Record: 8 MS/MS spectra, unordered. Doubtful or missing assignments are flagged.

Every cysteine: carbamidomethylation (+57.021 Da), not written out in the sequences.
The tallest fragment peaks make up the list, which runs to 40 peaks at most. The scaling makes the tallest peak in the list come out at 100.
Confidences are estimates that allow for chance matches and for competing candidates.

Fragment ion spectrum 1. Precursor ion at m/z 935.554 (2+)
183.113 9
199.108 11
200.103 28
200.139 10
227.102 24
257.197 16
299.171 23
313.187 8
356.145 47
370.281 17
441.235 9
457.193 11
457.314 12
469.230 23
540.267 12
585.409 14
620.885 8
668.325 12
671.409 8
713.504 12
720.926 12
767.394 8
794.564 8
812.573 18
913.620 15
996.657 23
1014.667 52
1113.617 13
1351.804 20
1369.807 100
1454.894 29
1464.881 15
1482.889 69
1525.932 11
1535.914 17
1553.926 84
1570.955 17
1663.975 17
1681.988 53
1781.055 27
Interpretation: KKISKKVTTPEEIAQVA, firm, 99%
Theoretical neutral mass: 1869.0935 Da
Matched intensity: 91%
Species: Caenorhabditis elegans
Order not fixed by the main ion series: P10-E11
Matched peaks:
b12	1369.807
b14	1553.926
b13	1482.889
b15	1681.988
b9	1014.667
int PEE	356.145
a13	1454.894
int AQ	200.103
b16	1781.055
int PE	227.102
int PEEI	469.230
b9-H2O	996.657
y3-H2O	299.171
b12-H2O	1351.804
b7	812.573
b14-H2O	1535.914
b3	370.281
b15-H2O	1663.975
b2	257.197
b13-H2O	1464.881
b8	913.620
b5	585.409
int PEEIAQ	668.325
b4	457.314
b6	713.504
int PEEIA	540.267
int TPEE	457.193
a14	1525.932
int TP	199.108
b11++	620.885
int IAQ	313.187
b7-H2O	794.564

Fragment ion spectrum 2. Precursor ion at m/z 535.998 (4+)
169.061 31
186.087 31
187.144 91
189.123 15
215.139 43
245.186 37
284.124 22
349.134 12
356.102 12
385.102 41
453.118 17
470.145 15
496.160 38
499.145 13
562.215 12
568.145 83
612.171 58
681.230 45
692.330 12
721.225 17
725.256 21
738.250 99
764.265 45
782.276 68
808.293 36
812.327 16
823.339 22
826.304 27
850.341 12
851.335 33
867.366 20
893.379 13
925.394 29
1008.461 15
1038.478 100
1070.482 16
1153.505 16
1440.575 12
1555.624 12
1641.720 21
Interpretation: ANPADYDKIDPSDNVSIVGL and a calcium ion in place of two protons (+37.947 Da), position not fixed by the fragments, tentative, 40%; else anything else, tentative, 60%
Matched peaks:
y10	1038.478
b2-NH3	169.061
b2	186.087
y11	1153.505
y2	189.123

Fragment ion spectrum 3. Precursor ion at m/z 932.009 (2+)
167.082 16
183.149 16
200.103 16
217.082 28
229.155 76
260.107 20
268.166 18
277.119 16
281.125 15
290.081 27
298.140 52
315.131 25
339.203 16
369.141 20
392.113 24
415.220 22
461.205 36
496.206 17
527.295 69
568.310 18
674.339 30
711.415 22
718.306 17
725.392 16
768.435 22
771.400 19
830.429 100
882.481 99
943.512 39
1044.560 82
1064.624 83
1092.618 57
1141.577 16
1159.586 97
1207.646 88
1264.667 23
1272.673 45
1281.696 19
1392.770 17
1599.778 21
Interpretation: GRVVDALGNPIDGKGPIAN, firm, 99%
Theoretical neutral mass: 1862.0010 Da
Matched intensity: 39%
Species: Caenorhabditis elegans
Order not fixed by the main ion series: G1-D5, A6-L7, P10-I11, P16-N19
Matched peaks:
b9	882.481
b12	1207.646
a11	1064.624
b5	527.295
b11	1092.618
b13	1264.667
b8	768.435
b7	711.415
y8	771.400
int GPI	268.166
int PIDGKG	568.310
b14	1392.770
int GPIA	339.203
b15++	725.392

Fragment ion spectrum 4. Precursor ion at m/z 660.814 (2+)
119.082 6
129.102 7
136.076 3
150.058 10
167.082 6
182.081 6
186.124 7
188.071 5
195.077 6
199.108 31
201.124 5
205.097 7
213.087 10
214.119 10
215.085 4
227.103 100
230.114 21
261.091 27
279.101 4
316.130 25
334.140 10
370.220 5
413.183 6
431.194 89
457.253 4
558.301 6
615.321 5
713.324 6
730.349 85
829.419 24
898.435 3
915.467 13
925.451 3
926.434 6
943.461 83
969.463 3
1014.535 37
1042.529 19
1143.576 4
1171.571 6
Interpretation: RNVSTGDVNVEM, firm, 99%
Theoretical neutral mass: 1319.6140 Da
Matched intensity: 51%
Species: Homo sapiens
Order not fixed by the main ion series: R1-V3
Matched peaks:
b7	730.349
b9	943.461
a10	1014.535
y2-H2O	261.091
b8	829.419
b10	1042.529
a9	915.467
int NV	214.119
y1	150.058
int NV-CO	186.124
b5	558.301
b7-NH3	713.324
b9-NH3	926.434
b11	1171.571
b3	370.220
b6	615.321
b4	457.253
y2	279.101
a11	1143.576
b9-H2O	925.451

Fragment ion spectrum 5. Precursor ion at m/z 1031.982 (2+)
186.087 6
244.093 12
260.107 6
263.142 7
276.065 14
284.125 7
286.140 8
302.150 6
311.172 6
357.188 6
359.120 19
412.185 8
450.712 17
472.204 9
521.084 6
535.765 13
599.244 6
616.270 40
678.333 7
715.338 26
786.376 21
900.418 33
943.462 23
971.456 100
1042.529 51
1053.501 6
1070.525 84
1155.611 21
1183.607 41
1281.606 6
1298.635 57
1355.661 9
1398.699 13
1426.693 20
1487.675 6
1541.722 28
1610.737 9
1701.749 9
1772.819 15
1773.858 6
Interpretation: RAEGSDVANAVLDGADCVML, firm, 99%
Theoretical neutral mass: 2061.9459 Da
Matched intensity: 88%
Species: Caenorhabditis elegans
Order not fixed by the main ion series: R1-E3, G4-D6, M19-L20
Matched peaks:
b10	971.456
b11	1070.525
b13	1298.635
a11	1042.529
b12	1183.607
b6	616.270
b9	900.418
b16	1541.722
b7	715.338
a10	943.462
a12	1155.611
b8	786.376
b15	1426.693
int DGAD	359.120
int DC	276.065
b11++	535.765
a15	1398.699
int DGA	244.093
b17	1701.749
b14	1355.661
int DVA	286.140
y2	263.142
b14++	678.333
b6-NH3	599.244
b11-NH3	1053.501
int CV	260.107
b13-NH3	1281.606
b3	357.188
int AN	186.087

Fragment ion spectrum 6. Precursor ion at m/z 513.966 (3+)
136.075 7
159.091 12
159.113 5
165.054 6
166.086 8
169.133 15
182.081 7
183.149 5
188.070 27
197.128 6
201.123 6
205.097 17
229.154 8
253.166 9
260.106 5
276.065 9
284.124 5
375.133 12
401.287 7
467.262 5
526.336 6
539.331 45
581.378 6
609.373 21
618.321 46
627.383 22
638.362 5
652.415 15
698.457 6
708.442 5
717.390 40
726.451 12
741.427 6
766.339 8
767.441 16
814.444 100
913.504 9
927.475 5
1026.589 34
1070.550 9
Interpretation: KIGGIGTVPVGRVETG, good, 90%
Theoretical neutral mass: 1538.8780 Da
Matched intensity: 50%
Species: Caenorhabditis elegans
Order not fixed by the main ion series: K1-G6, G11-G16
Matched peaks:
y8	814.444
y6	618.321
y7	717.390
b7	627.383
b7-H2O	609.373
int VP-CO	169.133
b8	726.451
y9	913.504
int VP	197.128
b6	526.336
a8	698.457
int TV	201.123
int PVGRVE	638.362
b8-H2O	708.442

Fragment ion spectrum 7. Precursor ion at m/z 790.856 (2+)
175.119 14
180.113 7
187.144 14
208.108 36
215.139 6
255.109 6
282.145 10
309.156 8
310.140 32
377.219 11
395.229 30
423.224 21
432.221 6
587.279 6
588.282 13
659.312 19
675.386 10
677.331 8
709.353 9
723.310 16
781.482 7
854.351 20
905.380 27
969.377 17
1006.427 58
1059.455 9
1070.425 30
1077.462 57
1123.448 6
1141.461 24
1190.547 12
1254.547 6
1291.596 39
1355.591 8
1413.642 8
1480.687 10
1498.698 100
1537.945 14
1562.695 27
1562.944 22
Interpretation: QPTLATDMGSM(+15.99)QER, firm, 98%
Theoretical neutral mass: 1579.6970 Da
Matched intensity: 59%
Species: Caenorhabditis elegans
Order not fixed by the main ion series: Q1-P2, G9-M11, Q12-E13
Matched peaks:
y9-CH4SO	1006.427
y10-CH4SO	1077.462
y12-CH4SO	1291.596
b2-H2O	208.108
b3-NH3	310.140
y9	1070.425
y8-CH4SO	905.380
y10	1141.461
b4-NH3	423.224
y7	854.351
y6-CH4SO	659.312
y8	969.377
y6	723.310
y1	175.119
y11-CH4SO	1190.547
b7-H2O	709.353
y12	1355.591
b3-H2O	309.156
y10-H2O	1123.448
y3	432.221
y11	1254.547

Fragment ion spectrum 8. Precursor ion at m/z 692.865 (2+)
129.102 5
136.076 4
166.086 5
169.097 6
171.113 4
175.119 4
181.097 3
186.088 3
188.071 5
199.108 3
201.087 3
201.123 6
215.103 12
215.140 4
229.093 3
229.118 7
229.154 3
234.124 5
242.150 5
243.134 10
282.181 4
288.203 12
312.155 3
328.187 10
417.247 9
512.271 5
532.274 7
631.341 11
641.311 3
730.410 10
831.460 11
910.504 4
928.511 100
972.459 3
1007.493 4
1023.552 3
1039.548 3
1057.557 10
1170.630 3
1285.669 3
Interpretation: VDLEPTVVDEIR, good, 90%
Theoretical neutral mass: 1383.7246 Da
Matched intensity: 80%
Order not fixed by the main ion series: none
Matched peaks:
y8	928.511
b2	215.103
y2	288.203
y5	631.341
y7	831.460
b3	328.187
y6	730.410
int LE	243.134
y9	1057.557
y3	417.247
int DL	229.118
y4	532.274
int TV	201.123
int PTVVD	512.271
int PT-CO	171.113
y8-H2O	910.504
int LE-CO	215.140
y1	175.119
y11	1285.669
int PTVVDE	641.311
int PT	199.108
int PT-H2O	181.097
y10	1170.630
y9-H2O	1039.548

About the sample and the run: Sample: Caenorhabditis elegans. Digestion: chymotrypsin.